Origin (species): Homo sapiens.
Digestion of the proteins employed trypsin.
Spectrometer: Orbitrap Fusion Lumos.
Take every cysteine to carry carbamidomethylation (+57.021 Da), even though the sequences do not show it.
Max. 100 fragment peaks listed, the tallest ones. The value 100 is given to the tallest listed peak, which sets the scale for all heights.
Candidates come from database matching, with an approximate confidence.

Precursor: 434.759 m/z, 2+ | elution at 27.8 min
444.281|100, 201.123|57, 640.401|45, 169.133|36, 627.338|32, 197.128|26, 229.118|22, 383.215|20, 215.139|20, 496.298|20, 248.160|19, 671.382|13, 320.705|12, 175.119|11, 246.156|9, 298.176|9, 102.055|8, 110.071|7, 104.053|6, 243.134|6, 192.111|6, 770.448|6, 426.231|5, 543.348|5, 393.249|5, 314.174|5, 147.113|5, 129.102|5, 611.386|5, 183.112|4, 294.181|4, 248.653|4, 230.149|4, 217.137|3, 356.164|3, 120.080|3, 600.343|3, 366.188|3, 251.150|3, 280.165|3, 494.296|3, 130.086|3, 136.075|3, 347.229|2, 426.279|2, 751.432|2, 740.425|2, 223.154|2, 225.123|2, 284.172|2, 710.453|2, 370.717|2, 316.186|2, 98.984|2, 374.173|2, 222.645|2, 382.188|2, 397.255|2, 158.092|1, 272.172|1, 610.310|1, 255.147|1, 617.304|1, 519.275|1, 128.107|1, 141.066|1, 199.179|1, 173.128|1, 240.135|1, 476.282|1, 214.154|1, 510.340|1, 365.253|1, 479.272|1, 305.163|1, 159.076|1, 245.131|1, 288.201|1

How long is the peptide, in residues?
Its length is 8 residues.

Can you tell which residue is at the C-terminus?
Lysine, symbol K.

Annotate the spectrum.
147.113 y1 +K, 248.160 y2 +T, 347.229 y3 +V, 444.281 y4 +P, 222.645 y4++, 543.348 y5 +V, 640.401 y6 +P, 320.705 y6++, 229.118 b2 +VE, 129.102 y1-H2O, 130.086 y1-NH3, 230.149 y2-H2O, 751.432 y7-H2O, 201.123 a2, 298.176 a3, 169.133 internal PV-CO, 197.128 internal PV, 294.181 internal PVP, 393.249 internal PVPV, 494.296 internal PVPVT, 102.055 imm. E

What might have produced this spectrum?
VEPVPVTK (0.99)

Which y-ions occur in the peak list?
y1, y2, y3, y4, y5 and y6.

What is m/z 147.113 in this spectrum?
mz=147.113; ion=y1; description=the last residue (K), charge 1+